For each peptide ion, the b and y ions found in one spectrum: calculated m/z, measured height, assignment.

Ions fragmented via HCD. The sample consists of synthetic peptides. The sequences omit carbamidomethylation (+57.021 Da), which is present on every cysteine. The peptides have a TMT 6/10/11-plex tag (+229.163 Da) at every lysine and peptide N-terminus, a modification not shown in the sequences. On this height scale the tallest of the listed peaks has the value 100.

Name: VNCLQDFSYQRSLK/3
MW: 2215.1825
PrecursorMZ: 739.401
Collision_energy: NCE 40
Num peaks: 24
329.24 54 b1
376.28 100 y1
443.28 30 b2
489.36 27 y2
512.31 14 y6^2+
555.83 8 y7^2+
576.39 62 y3
603.31 59 b3
629.36 98 y8^2+
686.87 8 y9^2+
716.40 52 b4
750.90 11 y10^2+
807.45 7 y11^2+
844.45 21 b5
860.55 6 y5
887.46 14 y12^2+
944.48 32 y13^2+
959.48 90 b6
1106.55 10 b7
1110.65 12 y7
1193.58 13 b8
1257.72 23 y8
1372.74 14 y9
1500.80 11 y10

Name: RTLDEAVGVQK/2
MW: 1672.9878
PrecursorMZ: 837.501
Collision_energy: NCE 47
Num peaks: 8
376.28 66 y1
386.27 40 b1
504.33 31 y2
600.40 19 b3
660.42 20 y4
715.43 100 b4
844.47 15 b5
915.51 10 b6

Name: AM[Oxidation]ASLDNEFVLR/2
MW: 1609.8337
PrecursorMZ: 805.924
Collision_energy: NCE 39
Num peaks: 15
175.12 100 y1
288.20 13 y2
301.21 57 b1
448.24 6 b2
519.28 7 b3
534.34 47 y4
606.31 7 b4
719.40 7 b5
777.43 97 y6
834.42 12 b6
892.45 9 y7
1005.54 14 y8
1077.51 16 b8
1092.57 13 y9
1163.61 28 y10

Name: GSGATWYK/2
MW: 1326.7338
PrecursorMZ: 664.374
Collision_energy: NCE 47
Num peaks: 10
287.19 43 b1
374.22 36 b2
376.28 84 y1
431.25 68 b3
502.28 100 b4
539.34 40 y2
603.33 71 b5
725.42 15 y3
789.41 13 b6
826.47 7 y4

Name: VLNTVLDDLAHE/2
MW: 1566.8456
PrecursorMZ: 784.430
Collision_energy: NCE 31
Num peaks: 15
285.12 100 y2
329.24 11 b1
356.16 22 y3
442.32 8 b2
469.24 9 y4
556.37 6 b3
584.27 11 y5
657.41 8 b4
710.90 30 b11^2+
756.48 25 b5
869.57 10 b6
984.59 17 b7
1099.62 40 b8
1212.70 19 b9
1283.74 42 b10

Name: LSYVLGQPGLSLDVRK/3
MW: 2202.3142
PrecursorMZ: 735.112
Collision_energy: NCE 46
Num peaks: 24
266.69 3 y2^2+
316.23 51 y3^2+
343.25 47 b1
373.74 1 y4^2+
376.28 56 y1
430.29 70 b2
473.80 1 y6^2+
532.38 4 y2
593.35 100 b3
607.38 15 y9^2+
631.45 63 y3
692.42 81 b4
699.92 2 y11^2+
746.47 4 y4
756.46 2 y12^2+
805.50 23 b5
859.56 1 y5
862.52 18 b6
946.59 5 y6
990.58 9 b7
1116.69 4 y8
1213.75 19 y9
1398.83 6 y11
1511.91 4 y12

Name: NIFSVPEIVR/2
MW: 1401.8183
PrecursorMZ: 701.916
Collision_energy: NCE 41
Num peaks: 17
175.12 92 y1
274.19 11 y2
344.21 100 b1
387.27 38 y3
457.30 48 b2
516.31 1 y4
530.31 2 y9^2+
604.37 43 b3
613.37 42 y5
691.40 79 b4
712.44 9 y6
790.47 63 b5
799.47 26 y7
946.54 46 y8
1016.56 31 b7
1059.62 23 y9
1129.65 5 b8

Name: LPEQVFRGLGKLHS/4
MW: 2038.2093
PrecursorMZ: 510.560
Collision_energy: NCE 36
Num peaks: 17
106.05 1 y1
243.11 10 y2
343.25 16 b1
550.33 2 b7^2+
562.02 34 b11^3+
566.33 4 y13^3+
569.35 10 b3
599.71 100 b12^3+
622.38 6 y9^2+
645.40 3 b13^3+
663.89 1 b10^2+
671.91 6 y10^2+
697.41 4 b4
735.94 2 y11^2+
796.48 1 b5
800.46 1 y12^2+
848.99 1 y13^2+